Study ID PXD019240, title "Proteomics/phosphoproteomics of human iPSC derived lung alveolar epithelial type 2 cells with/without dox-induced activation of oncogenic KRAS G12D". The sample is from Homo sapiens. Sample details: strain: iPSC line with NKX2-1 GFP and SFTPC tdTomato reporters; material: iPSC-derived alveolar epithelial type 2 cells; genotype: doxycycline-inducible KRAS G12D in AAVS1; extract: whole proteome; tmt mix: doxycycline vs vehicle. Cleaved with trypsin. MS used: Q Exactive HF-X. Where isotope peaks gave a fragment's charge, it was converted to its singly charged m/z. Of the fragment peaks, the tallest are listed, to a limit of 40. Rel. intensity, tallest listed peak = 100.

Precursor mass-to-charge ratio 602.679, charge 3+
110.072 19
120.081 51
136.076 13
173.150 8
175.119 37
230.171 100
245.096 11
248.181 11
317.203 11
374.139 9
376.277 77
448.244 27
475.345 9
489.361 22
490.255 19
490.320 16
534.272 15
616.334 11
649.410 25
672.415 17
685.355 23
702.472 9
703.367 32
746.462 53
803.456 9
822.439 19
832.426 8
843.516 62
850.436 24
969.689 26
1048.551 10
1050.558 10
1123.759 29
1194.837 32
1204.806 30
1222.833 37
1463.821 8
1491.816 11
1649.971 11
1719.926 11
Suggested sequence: [+229.1629]-SMPASFLPPSSVK[+229.1629]
Conf.: 99%
PTMs: a TMT 6/10/11-plex tag on the N-terminus and a TMT 6/10/11-plex tag on K13
Formula: C77[13C]8H138N16[15N]2O22S
Share of listed intensity explained: 55%
Backbone bonds with an ion: 10 of 12
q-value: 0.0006
Species: Homo sapiens
Residues whose order the peaks leave open: P3-A4
Peak assignments:
230.171	whole tag
376.277	y_1
843.516	y_6
746.462	y_5
120.081	immonium F
703.367	b_5
448.244	b_2
649.410	y_4
850.436	b_6
685.355	b_5-H2O
822.439	a_6
317.203	b_1
616.334	b_4
475.345	y_2
832.426	b_6-H2O